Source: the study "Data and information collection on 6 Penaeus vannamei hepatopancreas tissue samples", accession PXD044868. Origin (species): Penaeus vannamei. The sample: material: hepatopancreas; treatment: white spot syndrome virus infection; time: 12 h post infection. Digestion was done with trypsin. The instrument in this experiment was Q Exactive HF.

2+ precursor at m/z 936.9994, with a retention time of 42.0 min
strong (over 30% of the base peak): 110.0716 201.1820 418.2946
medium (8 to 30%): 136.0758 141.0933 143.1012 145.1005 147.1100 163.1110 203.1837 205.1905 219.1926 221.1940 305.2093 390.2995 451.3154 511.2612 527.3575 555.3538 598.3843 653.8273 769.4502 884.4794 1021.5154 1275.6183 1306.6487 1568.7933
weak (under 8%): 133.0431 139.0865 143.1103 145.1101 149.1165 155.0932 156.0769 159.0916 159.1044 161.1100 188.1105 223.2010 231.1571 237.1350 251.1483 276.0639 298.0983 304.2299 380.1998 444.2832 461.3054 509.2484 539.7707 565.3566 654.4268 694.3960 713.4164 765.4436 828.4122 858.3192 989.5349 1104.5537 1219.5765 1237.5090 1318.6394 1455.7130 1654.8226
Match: (itraq8)-LHVDDFEDFK(itraq8)
Confidence: very high
Molecular formula: C72[13C]14H129N19[15N]2O25 | Calculated mass: 1871.9879 Da | Explained intensity: 41% | From protein: Laminin subunit alpha (C7M84_002668, A0A423TQC0) | Residues: 2976-2985 | Precursor neutral mass: 1871.984 Da | Order taken from the database: F6-E7
Identified fragments: 110.0716 immonium H | 237.1350 int. HV | 390.2995 a1 | 418.2946 b1 | 451.3154 y1 | 527.3575 a2 | 555.3538 b2 | 598.3843 y2 | 654.4268 b3 | 713.4164 y3 | 769.4502 b4 | 884.4794 b5 | 989.5349 y5 | 1104.5537 y6 | 1219.5765 y7 | 1275.6183 b8 | 1318.6394 y8 | 1455.7130 y9